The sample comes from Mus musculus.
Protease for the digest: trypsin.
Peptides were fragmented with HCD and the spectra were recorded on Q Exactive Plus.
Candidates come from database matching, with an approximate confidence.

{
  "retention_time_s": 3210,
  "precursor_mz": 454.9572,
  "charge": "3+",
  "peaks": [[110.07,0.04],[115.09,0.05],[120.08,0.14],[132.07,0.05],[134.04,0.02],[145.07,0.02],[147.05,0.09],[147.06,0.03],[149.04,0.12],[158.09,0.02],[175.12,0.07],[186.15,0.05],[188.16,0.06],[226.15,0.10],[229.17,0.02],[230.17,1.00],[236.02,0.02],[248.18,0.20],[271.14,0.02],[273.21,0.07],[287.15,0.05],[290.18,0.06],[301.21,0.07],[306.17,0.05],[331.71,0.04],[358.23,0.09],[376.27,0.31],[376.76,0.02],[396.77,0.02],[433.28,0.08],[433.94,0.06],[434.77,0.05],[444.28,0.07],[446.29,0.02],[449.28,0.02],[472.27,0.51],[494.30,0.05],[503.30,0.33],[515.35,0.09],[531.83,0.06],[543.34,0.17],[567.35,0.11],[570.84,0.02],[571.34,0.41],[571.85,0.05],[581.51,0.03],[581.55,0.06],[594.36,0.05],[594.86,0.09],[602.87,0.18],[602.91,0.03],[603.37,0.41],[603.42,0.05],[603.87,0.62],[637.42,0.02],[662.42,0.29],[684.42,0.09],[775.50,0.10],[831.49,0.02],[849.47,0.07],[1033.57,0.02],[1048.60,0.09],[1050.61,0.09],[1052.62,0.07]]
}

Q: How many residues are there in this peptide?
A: Residue count: 8.

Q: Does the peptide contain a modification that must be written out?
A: Yes (a TMT 6/10/11-plex tag on the N-terminus and a TMT 6/10/11-plex tag on K8).

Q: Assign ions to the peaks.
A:
120.08: immonium F
230.17: intact tag
271.14: int GNV
273.21: a1
301.21: b1
331.71: y3-NH3^2+
358.23: b2
376.27: y1
396.77: y4^2+
444.28: a3
449.28: precursor-NH3^3+
472.27: b3
494.30: b7^2+
515.35: y2-NH3
531.83: y7^2+
543.34: a4
571.34: b4
662.42: y3-NH3
684.42: b5
775.50: y4-NH3
831.49: b6

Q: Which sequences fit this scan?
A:
1) (+229.16)-AGNVIFRK(+229.16) (99%)

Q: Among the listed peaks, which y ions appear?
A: y1, y4 and y7.

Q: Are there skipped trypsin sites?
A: Missed cleavages: 1; C-terminal to R7.